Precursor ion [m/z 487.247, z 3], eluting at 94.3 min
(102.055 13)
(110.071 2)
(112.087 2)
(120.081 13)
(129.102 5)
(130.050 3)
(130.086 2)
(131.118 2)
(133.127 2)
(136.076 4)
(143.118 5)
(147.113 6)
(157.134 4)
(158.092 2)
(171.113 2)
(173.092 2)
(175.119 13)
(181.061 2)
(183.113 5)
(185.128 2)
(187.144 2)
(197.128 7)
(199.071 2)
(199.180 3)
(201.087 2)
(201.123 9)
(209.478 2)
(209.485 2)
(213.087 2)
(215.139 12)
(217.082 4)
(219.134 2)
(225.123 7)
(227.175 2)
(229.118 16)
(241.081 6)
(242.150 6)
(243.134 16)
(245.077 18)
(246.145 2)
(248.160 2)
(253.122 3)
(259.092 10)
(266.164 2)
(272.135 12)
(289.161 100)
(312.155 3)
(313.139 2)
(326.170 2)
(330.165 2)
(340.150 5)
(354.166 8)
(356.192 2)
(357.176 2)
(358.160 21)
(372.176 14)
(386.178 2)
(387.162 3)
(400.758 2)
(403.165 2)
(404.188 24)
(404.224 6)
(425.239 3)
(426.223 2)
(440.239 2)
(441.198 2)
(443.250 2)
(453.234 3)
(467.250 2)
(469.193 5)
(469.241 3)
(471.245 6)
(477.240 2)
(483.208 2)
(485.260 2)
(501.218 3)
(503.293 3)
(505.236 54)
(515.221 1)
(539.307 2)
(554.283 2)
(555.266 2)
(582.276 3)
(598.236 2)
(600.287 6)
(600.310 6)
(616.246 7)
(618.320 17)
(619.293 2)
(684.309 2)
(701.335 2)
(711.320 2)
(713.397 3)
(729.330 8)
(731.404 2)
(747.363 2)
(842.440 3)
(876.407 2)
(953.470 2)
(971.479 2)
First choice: LDELEELLTN[Deamidated]NR
Probability: 0.99
Lower-ranked matches: n/a
Modifications: deamidation on N10
Monoisotopic mass: 1458.7202 Da
Backbone bonds with an ion: 10 of 11
Protein: NADH dehydrogenase [ubiquinone] iron-sulfur protein 2, mitochondrial (NDUFS2, O75306)
Protein positions: 255-266
Organism: Homo sapiens
Precursor neutral mass: 1458.719 Da
Order not shown by the fragments: L1-D2
Fragment matches:
imm. E 102.055
imm. R-NH3 112.087
y1-NH3 158.092
y1 175.119
internal-LT-CO 187.144
internal-LT-H2O 197.128
internal-TN[Deamidated]-H2O 199.071
internal-LL-CO 199.180
a2 201.123
internal-LT 215.139
internal-TN[Deamidated] 217.082
internal-EL-H2O 225.123
internal-LL 227.175
b2 229.118
internal-EE-H2O 241.081
internal-EL 243.134
internal-DE 245.077
y4++ 253.122
internal-EE 259.092
y2-NH3 272.135
y2 289.161
a3 330.165
b3-H2O 340.150
internal-ELE-H2O 354.166
b3 358.160
internal-ELE 372.176
y3-H2O 386.178
y3-NH3 387.162
y3 404.188
a4 443.250
b4-H2O 453.234
b4 471.245
internal-LEEL 485.260
internal-ELEE 501.218
y4 505.236
b5-H2O 582.276
b5 600.287
y5-H2O 600.310
y5 618.320
a6 701.335
b6-H2O 711.320
y6-H2O 713.397
b6 729.330
y6 731.404
y7-H2O 842.440
y8-H2O 971.479

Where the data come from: Derived from Homo sapiens. Recorded for this sample: material: T lymphocyte nuclei; silac mix: resting vs IL-2 stimulated 5 min. Digestion of the proteins employed trypsin. Fragmentation was done with HCD.